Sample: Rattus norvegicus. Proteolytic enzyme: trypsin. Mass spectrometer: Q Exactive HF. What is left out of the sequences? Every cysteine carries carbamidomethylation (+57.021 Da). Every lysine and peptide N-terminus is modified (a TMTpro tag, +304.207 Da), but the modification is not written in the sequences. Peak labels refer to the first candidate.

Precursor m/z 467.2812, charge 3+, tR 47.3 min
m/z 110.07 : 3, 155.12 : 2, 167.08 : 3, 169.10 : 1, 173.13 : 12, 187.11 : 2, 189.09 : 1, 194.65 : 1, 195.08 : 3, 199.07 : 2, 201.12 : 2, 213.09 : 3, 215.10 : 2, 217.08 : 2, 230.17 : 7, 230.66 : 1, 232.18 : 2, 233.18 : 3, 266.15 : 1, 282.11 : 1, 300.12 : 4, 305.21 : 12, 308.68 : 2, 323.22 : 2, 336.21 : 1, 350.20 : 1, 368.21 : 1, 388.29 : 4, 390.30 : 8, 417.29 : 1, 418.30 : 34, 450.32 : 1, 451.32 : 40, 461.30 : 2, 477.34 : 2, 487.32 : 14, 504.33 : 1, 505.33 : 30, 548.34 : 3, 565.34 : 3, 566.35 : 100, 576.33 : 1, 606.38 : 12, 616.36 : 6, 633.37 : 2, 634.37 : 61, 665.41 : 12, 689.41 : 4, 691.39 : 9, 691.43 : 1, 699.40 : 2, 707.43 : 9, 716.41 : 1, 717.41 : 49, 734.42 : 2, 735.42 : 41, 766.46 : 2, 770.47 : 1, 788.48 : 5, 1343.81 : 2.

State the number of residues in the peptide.
7 residues.

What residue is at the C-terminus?
K, lysine.

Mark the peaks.
173.13 -> internal TV-CO, 187.11 -> internal VD-CO, 189.09 -> internal SE-CO, 199.07 -> internal SE-H2O, 201.12 -> internal TV, 215.10 -> internal VD, 217.08 -> internal SE, 305.21 -> intact tag, 390.30 -> a_1, 418.30 -> b_1, 451.32 -> y_1, 477.34 -> a_2, 487.32 -> b_2-H2O, 505.33 -> b_2, 548.34 -> y_2-H2O, 566.35 -> y_2, 606.38 -> a_3, 616.36 -> b_3-H2O, 634.37 -> b_3, 665.41 -> y_3, 707.43 -> a_4, 717.41 -> b_4-H2O, 735.42 -> b_4, 766.46 -> y_4

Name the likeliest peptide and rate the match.
#1 LSETVDK: 99%

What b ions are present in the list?
b1, b2, b3 and b4.

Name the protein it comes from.
Liprin-alpha-3 (Ppfia3, Q91Z79), residues 430 to 436; the same sequence is also encoded elsewhere (other genes: 1).

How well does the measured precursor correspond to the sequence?
Compared with the calculated m/z (467.2811), the error amounts to +0.2 ppm.